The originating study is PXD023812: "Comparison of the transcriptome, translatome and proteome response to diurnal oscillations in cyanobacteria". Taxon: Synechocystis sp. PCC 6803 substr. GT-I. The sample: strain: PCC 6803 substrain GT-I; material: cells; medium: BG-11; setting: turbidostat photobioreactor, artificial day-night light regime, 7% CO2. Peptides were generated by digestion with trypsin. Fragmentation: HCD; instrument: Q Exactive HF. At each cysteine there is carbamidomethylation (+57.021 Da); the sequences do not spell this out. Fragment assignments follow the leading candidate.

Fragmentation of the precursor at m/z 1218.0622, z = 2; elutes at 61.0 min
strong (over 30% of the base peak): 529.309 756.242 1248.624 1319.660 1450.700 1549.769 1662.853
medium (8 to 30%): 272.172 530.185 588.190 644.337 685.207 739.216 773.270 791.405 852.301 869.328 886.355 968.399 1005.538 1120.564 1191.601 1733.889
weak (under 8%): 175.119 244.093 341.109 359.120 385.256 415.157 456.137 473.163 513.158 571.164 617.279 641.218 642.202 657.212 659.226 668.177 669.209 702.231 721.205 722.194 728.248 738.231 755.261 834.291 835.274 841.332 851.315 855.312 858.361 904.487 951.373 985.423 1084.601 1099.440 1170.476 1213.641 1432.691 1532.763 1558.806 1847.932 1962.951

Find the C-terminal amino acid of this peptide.
Arginine, written R.

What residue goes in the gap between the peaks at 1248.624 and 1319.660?
Gap of 71.036 observed, consistent with residue mass 71.037 for alanine (A).

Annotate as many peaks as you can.
1549.769: y15
1450.700: y14
1248.624: y12
1319.660: y13
529.309: y5
1662.853: y16
756.242: b7-NH3
272.172: y2
773.270: b7
1005.538: y9
869.328: b8-NH3
791.405: y7
1120.564: y10
1191.601: y11
1733.889: y17
886.355: b8
644.337: y6
685.207: b6-NH3
968.399: b9-NH3
588.190: b5
985.423: b9
244.093: b2
1847.932: y18
904.487: y8
415.157: internal-NDNA
175.119: y1
702.231: b6
1962.951: y19
385.256: y3
755.261: b7-H2O
571.164: b5-NH3
473.163: b4
858.361: a8
1170.476: b11-NH3
1099.440: b10-NH3
359.120: b3
341.109: b3-H2O
1432.691: y14-H2O
456.137: b4-NH3

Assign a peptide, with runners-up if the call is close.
{"NEDNDNAIVMAGADTLFDGSIPR": "99%"}

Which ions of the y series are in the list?
y1, y2, y3, y5, y6, y7, y8, y9, y10, y11, y12, y13, y14, y15, y16, y17, y18 and y19.

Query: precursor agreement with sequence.
Computed m/z 1218.0608, giving +1.1 ppm error.

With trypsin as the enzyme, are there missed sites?
Missed cleavages: none.